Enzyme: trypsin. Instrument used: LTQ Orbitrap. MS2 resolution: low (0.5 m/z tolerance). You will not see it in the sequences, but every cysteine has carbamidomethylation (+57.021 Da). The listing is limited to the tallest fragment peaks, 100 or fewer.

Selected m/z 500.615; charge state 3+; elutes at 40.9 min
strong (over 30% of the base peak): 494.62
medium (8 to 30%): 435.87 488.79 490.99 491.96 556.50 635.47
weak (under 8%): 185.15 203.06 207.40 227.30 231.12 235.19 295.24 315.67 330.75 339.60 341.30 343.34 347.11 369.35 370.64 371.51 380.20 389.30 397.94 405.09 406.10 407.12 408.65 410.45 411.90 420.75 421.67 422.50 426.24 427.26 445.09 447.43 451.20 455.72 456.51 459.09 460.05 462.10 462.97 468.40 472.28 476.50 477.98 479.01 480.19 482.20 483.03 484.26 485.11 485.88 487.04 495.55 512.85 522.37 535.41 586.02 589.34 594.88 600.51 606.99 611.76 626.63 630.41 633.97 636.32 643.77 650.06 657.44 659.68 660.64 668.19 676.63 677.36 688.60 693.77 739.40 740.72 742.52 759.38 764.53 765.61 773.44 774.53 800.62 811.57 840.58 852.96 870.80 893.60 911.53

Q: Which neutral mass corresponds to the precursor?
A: Neutral mass = 3 × (m/z − 1.00728) = 1498.823 Da.

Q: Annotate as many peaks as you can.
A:
  476.50 y(4)
  589.34 y(5)
  660.64 y(6)
  435.87 y(8)(2+)
  556.50 y(10)(2+)
  606.99 y(11)(2+)
  635.47 y(12)(2+)
  231.12 b(2)
  389.30 b(4)
  630.41 b(6)
  490.99 y(9)-H2O(2+)
  494.62 precursor-H2O(3+)

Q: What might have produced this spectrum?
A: DDGTLKPLAIELSK (prob. 90%) / LQRDEVVAQWKK (prob. 5%)

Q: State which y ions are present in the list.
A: y4, y5, y6, y8, y10, y11 and y12.